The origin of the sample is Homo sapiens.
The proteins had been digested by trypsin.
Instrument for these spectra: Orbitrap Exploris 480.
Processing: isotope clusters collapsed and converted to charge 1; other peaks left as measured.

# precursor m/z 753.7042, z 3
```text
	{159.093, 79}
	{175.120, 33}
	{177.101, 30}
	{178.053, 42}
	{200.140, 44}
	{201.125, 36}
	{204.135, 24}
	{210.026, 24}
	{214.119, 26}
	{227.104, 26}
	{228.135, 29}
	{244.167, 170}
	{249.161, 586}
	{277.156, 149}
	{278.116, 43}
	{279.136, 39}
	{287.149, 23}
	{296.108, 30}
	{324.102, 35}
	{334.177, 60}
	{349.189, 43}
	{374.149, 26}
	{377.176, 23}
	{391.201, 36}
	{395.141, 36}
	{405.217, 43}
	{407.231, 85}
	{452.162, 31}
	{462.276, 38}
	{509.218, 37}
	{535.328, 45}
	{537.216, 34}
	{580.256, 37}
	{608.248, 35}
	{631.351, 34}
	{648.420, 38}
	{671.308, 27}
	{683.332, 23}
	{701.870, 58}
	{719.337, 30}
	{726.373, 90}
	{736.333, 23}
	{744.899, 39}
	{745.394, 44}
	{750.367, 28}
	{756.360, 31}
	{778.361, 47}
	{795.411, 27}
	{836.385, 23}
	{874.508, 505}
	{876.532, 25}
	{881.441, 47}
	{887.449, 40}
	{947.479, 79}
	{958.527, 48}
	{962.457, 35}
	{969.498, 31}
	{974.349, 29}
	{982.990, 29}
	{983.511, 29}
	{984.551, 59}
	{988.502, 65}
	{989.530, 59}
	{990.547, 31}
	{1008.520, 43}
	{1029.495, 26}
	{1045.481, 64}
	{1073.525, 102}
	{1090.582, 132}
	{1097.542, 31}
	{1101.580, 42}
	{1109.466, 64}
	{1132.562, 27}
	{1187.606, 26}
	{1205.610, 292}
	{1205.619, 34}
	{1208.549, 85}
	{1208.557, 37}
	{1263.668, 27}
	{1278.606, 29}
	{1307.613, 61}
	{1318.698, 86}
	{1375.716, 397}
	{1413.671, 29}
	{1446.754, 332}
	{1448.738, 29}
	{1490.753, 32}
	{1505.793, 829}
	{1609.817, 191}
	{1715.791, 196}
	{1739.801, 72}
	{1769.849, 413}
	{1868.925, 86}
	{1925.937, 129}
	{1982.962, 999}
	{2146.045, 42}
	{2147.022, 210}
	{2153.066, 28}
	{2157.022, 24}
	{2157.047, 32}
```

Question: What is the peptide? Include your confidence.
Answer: {"LYGGVC(cam)YAGIDTDPELKYPK": "secure, 99%"}

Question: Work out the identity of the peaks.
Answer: 214.12 internal-GGV | 227.10 internal-PE | 244.17 y2 | 249.16 a2 | 277.16 b2 | 278.12 internal-YGG | 296.11 internal-C(cam)Y-28 | 324.10 internal-C(cam)Y | 334.18 b3 | 374.15 internal-GGVC(cam) | 391.20 b4 | 395.14 internal-C(cam)YA | 405.22 internal-YAGI | 407.23 y3 | 452.16 internal-C(cam)YAG | 535.33 y4 | 631.35 internal-PELKY | 874.51 y7 | 989.53 y8 | 1073.53 y19^2 | 1090.58 y9 | 1187.61 y10-18 | 1205.61 y10 | 1318.70 y11 | 1375.72 y12 | 1446.75 y13 | 1609.82 y14 | 1769.85 y15 | 1868.93 y16 | 1925.94 y17 | 1982.96 y18 | 2146.05 y19

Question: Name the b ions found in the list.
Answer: b2, b3 and b4.

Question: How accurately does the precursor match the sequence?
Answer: The expected m/z is 753.7049, making the error -1.0 ppm.

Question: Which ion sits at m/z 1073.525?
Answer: The signal at m/z 1073.525 is annotated y19^2: the last 19 residues (YGGVCYAGIDTDPELKYPK), charge 2+.

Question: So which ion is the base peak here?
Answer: The ion observed at m/z 1982.962 is y18. It represents the last 18 residues (GGVCYAGIDTDPELKYPK), charge 1+.